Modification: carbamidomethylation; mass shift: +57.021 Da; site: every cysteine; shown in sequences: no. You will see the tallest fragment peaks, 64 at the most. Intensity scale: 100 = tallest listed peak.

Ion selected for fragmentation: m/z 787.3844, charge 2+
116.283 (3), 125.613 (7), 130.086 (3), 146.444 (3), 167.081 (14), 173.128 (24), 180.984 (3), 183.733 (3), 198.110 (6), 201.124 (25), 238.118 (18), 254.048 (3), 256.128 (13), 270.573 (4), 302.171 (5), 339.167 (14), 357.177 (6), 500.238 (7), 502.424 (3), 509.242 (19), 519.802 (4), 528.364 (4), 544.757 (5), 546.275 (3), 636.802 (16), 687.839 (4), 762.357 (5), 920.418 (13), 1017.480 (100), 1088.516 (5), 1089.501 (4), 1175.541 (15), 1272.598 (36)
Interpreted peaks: 762.357 (y6), 920.418 (y8 +GT), 1017.480 (y9 +P), 509.242 (y9 2+), 1088.516 (y10 +A), 544.757 (y10 2+), 1175.541 (y11 +S), 1272.598 (y12 +P), 636.802 (y12 2+), 201.124 (b2 +TV), 302.171 (b3 +T), 500.238 (y9-H2O 2+), 173.128 (a2), 238.118 (internal PSA-H2O), 256.128 (internal PSA), 357.177 (internal TPSA)
Best match: TVTPSAPGTTTCQPR
Confidence: secure, 99%
Mods: only the fixed ones
Formula: C64H108N20O24S
Calculated monoisotopic mass: 1572.7566 Da
Matched intensity: 78%
Bonds covered: 7 of 14
From protein: Mucin-5B (MUC5B, Q9HC84)
Protein positions: 1492-1506
Protein's organism: Homo sapiens
Specificity: one end was not made by the enzyme

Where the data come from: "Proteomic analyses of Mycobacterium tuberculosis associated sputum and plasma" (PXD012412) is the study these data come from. Species in the dataset: Mycobacterium tuberculosis and Homo sapiens. Experimental condition: extract: FASP tryptic digest. Digestion of the proteins employed trypsin. Setup: Q Exactive, HCD.